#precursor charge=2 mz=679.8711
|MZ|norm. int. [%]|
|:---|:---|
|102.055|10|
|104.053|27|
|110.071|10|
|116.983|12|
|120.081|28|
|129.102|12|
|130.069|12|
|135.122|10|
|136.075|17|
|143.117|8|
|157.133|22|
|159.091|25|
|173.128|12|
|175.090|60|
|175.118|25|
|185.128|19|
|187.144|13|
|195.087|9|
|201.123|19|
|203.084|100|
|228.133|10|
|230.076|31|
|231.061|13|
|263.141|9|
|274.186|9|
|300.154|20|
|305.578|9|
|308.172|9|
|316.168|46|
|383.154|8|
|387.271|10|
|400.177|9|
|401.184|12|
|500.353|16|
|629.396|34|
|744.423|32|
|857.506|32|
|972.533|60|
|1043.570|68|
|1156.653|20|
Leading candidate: MALADLDELLVR (near certain, 99%)
Formula: C59H103N15O19S | Bonds covered: 10 of 11 | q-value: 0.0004 | Precursor neutral mass: 1357.728 Da | Order taken from the database: M1-A2
Assignments: 175.12 y1; 274.19 y2; 387.27 y3; 500.35 y4; 629.40 y5; 744.42 y6; 857.51 y7; 972.53 y8; 1043.57 y9; 1156.65 y10; 203.08 b2; 316.17 b3; 175.09 a2; 157.13 int(AL-CO); 185.13 int(AL); 300.15 int(LAD); 102.06 Imm-E; 104.05 Imm-M

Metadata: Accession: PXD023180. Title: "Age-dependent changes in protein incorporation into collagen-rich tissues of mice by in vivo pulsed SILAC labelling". The sample was prepared from Mus musculus. Recorded for this sample: treatment: pulsed SILAC heavy lysine diet. Digestion enzyme: trypsin. The technique used to fragment the peptides was HCD.